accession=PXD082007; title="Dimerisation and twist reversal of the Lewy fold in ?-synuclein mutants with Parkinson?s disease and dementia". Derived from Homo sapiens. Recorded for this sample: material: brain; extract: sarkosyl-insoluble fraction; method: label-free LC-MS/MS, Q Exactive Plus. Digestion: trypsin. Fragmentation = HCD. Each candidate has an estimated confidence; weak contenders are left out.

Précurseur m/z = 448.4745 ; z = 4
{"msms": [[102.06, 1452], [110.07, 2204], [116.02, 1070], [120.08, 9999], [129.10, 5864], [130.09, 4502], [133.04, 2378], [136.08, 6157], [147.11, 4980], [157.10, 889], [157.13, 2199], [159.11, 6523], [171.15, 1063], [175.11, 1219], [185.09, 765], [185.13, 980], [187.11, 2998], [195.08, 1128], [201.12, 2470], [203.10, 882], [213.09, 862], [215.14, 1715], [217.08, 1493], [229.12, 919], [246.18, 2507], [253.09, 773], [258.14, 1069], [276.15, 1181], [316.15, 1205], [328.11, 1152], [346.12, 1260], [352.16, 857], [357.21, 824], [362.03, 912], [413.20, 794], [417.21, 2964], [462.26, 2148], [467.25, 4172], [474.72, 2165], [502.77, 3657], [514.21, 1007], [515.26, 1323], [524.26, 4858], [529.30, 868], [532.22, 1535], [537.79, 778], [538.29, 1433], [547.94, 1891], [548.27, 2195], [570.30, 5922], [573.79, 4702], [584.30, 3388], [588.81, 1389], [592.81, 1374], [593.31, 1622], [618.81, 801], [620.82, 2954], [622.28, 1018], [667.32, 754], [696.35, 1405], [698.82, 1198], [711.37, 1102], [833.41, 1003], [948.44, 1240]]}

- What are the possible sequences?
  SVETDIVVDHYKEEK (confident)

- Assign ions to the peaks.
  102.06 [imm. E], 110.07 [imm. H], 129.10 [y(1)-H2O], 130.09 [y(1)-NH3], 136.08 [imm. Y], 147.11 [y(1)], 159.11 [a(2)], 187.11 [b(2)], 201.12 [internal VE-CO], 203.10 [y(3)^2+], 217.08 [internal TD], 229.12 [internal VE], 253.09 [internal DH], 258.14 [y(2)-H2O], 276.15 [y(2)], 316.15 [b(3)], 328.11 [internal ETD-H2O], 346.12 [internal ETD], 352.16 [internal VDH], 417.21 [y(6)^2+], 474.72 [y(7)^2+], 514.21 [b(5)-H2O], 515.26 [y(8)-H2O^2+], 524.26 [y(8)^2+], 532.22 [b(5)], 548.27 [b(10)^2+], 573.79 [y(9)^2+], 696.35 [y(5)], 833.41 [y(6)], 948.44 [y(7)]

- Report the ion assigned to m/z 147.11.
  That's y(1) at m/z 147.11, in other words the last residue (K), charge 1+.